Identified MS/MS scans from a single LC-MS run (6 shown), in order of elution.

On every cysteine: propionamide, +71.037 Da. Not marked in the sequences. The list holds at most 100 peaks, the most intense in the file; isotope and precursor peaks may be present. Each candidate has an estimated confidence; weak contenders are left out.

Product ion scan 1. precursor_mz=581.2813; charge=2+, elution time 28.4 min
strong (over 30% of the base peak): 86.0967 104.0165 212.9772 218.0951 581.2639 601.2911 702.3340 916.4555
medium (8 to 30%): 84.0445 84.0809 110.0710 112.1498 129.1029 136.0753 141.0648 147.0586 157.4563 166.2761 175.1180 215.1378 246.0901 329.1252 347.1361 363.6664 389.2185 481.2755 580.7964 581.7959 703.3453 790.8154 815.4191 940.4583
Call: CATITPDE(me)AR (prob. 85%)
Labelled peaks: y1 at 175.1180 | y3 at 389.2185 | y5 at 601.2911 | y6 at 702.3340 | y7 at 815.4191 | y8 at 916.4555 | b2 at 246.0901 | b3 at 347.1361 | b3-H2O at 329.1252 | a1 at 147.0586 | a2 at 218.0951 | int TI at 215.1378 | imm(L/I) at 86.0967

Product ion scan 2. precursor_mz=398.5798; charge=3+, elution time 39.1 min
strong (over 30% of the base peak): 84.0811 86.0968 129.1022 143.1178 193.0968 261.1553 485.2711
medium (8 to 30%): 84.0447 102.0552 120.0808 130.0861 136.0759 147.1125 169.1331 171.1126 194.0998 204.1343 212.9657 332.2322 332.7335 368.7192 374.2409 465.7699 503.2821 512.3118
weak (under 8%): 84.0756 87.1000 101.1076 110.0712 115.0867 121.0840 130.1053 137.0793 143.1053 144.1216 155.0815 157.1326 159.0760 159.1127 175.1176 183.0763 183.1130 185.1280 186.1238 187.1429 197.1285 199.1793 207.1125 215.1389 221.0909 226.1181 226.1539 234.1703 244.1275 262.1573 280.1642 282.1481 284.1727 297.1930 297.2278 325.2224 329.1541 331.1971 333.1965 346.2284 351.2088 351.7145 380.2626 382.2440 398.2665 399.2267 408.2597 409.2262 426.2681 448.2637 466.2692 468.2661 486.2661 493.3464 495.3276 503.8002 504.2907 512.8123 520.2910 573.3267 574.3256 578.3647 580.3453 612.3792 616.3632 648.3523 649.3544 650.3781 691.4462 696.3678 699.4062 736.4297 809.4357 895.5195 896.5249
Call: GIKPVT(-h2o)LELGGK (prob. 85%)
Labelled peaks: y1 at 147.1125 | y2 at 204.1343 | y3 at 261.1553 | y4 at 374.2409 | y5 at 503.2821 | y6 at 616.3632 | y7 at 699.4062 | y9 at 895.5195 | y9(2+) at 448.2637 | y10(2+) at 512.3118 | b2 at 171.1126 | b5 at 495.3276 | b6 at 578.3647 | b7 at 691.4462 | b7(2+) at 346.2284 | y1-H2O at 129.1022 | y1-NH3 at 130.0861 | y2-H2O at 186.1238 | y3-NH3 at 244.1275 | y5-H2O at 485.2711 | y10-NH3(2+) at 503.8002 | a2 at 143.1178 | int PVT(-h2o) at 280.1642 | int KPV at 325.2224 | int KPVT(-h2o) at 408.2597 | imm(E-H2O) at 84.0447 | imm(K-NH3) at 84.0811 | imm(L/I) at 86.0968 | imm(K) at 101.1076 | imm(E) at 102.0552 | imm(L/I)+i at 87.1000 | y1-H2O+i at 130.1053 | a2+i at 144.1216 | y3+i at 262.1573 | y10(2+)+i at 512.8123 | y9+i at 896.5249

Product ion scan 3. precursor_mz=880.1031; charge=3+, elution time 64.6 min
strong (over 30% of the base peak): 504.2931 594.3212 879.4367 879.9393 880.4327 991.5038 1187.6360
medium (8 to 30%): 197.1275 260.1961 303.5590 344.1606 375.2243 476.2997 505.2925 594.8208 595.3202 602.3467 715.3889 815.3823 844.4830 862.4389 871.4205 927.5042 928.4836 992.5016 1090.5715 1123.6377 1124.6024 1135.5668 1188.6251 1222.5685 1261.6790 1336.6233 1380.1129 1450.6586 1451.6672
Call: RAYIPNFESGSNNPVM(ox)EINLDLK with an M+1 precursor (prob. 85%); alternatively RAYIPNFESGSNNP(ox)VMEINLDLK with an M+1 precursor (prob. 10%)
Localization is not certain.
Labelled peaks, taking the likeliest candidate: y2 at 260.1961 | y3 at 375.2243 | y5 at 602.3467 | y7 at 844.4830 | y9 at 1090.5715 | y10 at 1187.6360 | y10(2+) at 594.3212 | b4 at 504.2931 | b6 at 715.3889 | b8 at 991.5038 | b10 at 1135.5668 | b11 at 1222.5685 | b12 at 1336.6233 | b13 at 1450.6586 | y10-CH4SO at 1123.6377 | b15-NH3(2+) at 815.3823 | a4 at 476.2997 | int PV at 197.1275 | b4+i at 505.2925 | y10(2+)+i at 594.8208 | y10(2+)+2i at 595.3202 | b8+i at 992.5016 | b13+i at 1451.6672

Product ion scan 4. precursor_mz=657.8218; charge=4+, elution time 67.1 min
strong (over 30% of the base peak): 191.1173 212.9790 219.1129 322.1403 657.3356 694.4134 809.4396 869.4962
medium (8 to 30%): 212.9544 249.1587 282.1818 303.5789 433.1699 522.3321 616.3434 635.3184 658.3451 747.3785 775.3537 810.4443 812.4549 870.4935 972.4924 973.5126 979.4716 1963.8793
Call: AFTGYLGTDQSKWEAYDATYLVK with an M+1 precursor (prob. 90%)
Labelled peaks: y4 at 522.3321 | y6 at 694.4134 | y7 at 809.4396 | y8 at 972.4924 | b2 at 219.1129 | b12(2+) at 635.3184 | y17-NH3(2+) at 979.4716 | a2 at 191.1173 | int TGY at 322.1403 | y7+i at 810.4443

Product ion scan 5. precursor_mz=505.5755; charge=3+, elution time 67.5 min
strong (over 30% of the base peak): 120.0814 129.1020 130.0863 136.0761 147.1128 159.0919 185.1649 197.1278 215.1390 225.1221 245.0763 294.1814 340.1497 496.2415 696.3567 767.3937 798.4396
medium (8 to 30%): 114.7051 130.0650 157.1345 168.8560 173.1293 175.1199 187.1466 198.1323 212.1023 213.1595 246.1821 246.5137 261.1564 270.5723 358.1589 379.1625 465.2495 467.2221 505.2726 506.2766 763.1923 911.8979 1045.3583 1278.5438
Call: ELDELM(ox)ASLSDFK with an M+1 precursor (prob. 99%)
Labelled peaks: y1 at 147.1128 | y2 at 294.1814 | y4 at 496.2415 | y6 at 696.3567 | y7 at 767.3937 | b3 at 358.1589 | y1-H2O at 129.1020 | y1-NH3 at 130.0863 | b2-H2O at 225.1221 | b3-H2O at 340.1497 | a2 at 215.1390 | imm(F) at 120.0814

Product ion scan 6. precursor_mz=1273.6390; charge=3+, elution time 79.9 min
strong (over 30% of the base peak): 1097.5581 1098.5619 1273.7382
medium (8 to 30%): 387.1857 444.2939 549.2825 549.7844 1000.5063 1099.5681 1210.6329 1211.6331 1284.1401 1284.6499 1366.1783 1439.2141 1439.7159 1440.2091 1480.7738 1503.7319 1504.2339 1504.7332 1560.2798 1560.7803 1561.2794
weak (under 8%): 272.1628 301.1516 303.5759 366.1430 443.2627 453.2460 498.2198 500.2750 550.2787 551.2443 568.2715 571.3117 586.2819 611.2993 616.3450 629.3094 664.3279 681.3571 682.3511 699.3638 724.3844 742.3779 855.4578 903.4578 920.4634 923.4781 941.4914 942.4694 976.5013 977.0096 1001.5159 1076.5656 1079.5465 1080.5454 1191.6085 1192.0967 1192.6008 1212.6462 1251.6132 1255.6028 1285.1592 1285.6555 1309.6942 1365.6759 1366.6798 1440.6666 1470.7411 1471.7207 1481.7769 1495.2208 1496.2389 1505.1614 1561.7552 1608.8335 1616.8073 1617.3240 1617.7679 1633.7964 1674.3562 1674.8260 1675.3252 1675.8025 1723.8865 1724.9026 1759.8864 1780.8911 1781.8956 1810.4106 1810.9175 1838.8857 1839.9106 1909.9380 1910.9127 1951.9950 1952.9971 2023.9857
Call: AQTGLDILEFYGQTETVIDDKGNVLPPGTEGDVGIR with an M+1 precursor (prob. 99%)
Labelled peaks: y4 at 444.2939 | y6 at 616.3450 | y9 at 903.4578 | y10 at 1000.5063 | y11 at 1097.5581 | y11(2+) at 549.2825 | y12 at 1210.6329 | y13 at 1309.6942 | y15 at 1480.7738 | y17 at 1723.8865 | y18 at 1838.8857 | y19 at 1951.9950 | y19(2+) at 976.5013 | y21(2+) at 1076.5656 | y23(2+) at 1191.6085 | y25(2+) at 1284.1401 | y26(2+) at 1365.6759 | y27(2+) at 1439.2141 | y28(2+) at 1503.7319 | y29(2+) at 1560.2798 | y30(2+) at 1616.8073 | y31(2+) at 1674.3562 | b3 at 301.1516 | b6 at 586.2819 | b7 at 699.3638 | b9 at 941.4914 | b11 at 1251.6132 | y11-H2O at 1079.5465 | y28-NH3(2+) at 1495.2208 | b5-H2O at 453.2460 | b6-H2O at 568.2715 | b7-H2O at 681.3571 | b7-NH3 at 682.3511 | b9-H2O at 923.4781 | int TGLD at 387.1857 | y11(2+)+i at 549.7844 | y19(2+)+i at 977.0096 | y10+i at 1001.5159 | y11-H2O+i at 1080.5454 | y11+i at 1098.5619 | y11+2i at 1099.5681 | y12+i at 1211.6331 | y12+2i at 1212.6462 | y25(2+)+i at 1284.6499 | y25(2+)+2i at 1285.1592 | y25(2+)+3i at 1285.6555 | y26(2+)+i at 1366.1783 | y26(2+)+2i at 1366.6798 | y27(2+)+i at 1439.7159 | y27(2+)+2i at 1440.2091 | y15+i at 1481.7769 | y28(2+)+i at 1504.2339 | y28(2+)+2i at 1504.7332 | y29(2+)+i at 1560.7803 | y29(2+)+2i at 1561.2794 | y17+i at 1724.9026 | y19+i at 1952.9971

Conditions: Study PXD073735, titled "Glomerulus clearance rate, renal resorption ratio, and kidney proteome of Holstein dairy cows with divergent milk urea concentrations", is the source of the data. Source organism: Bos taurus. Enzyme: trypsin. Instrument for these spectra: Q Exactive HF.